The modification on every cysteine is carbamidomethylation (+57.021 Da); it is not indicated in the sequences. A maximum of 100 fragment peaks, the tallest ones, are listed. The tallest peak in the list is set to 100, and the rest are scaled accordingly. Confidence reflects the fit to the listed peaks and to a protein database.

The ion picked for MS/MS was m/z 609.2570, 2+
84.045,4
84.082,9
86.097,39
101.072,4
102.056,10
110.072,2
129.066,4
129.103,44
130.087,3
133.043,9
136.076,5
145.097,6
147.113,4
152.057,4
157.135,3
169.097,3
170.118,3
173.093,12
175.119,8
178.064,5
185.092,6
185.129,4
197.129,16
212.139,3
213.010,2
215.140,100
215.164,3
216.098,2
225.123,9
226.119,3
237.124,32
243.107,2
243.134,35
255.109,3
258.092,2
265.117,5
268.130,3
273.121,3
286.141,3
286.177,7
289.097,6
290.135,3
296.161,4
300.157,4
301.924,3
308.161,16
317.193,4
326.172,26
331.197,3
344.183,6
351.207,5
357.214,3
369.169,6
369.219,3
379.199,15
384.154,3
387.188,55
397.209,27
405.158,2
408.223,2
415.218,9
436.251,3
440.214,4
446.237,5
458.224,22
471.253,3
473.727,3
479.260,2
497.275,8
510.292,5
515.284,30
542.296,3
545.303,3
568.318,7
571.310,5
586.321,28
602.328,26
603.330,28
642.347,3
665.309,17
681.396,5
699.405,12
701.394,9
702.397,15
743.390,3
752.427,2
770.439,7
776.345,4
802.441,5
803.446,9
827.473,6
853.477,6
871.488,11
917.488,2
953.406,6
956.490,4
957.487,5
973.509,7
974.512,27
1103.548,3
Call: TYCQPCFNK - probable
Mods: only the fixed ones
Calculated monoisotopic mass: 1216.5005 Da
Error: -0.9 ppm
Matched intensity: 15%
Bonds covered: 4 of 8
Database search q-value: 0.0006
Species: Homo sapiens
Neutral mass: 1216.499 Da
Order not shown by the fragments: T1-Y2, C3-Q4, P5-C6, F7-N8
Assigned peaks:
  147.113 y1
  408.223 y3
  665.309 y5
  953.406 y7
  265.117 b2
  129.103 y1-H2O
  130.087 y1-NH3
  776.345 y6-NH3
  237.124 a2
  84.045 imm. Q-NH3
  84.082 imm. K-NH3
  101.072 imm. Q
  133.043 imm. C(cam)
  136.076 imm. Y
Probable co-eluting peptide: LEGNTVGVEAAR (2+, m/z 608.32): y1 175.119, b2 243.134, b3 300.157, y3 317.193, y4 446.237, y5 545.303, y6 602.328, y7 701.394, y8 802.441, y10 973.509

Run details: Sample origin: Homo sapiens. The enzyme used for digestion was trypsin. Fragmented by HCD.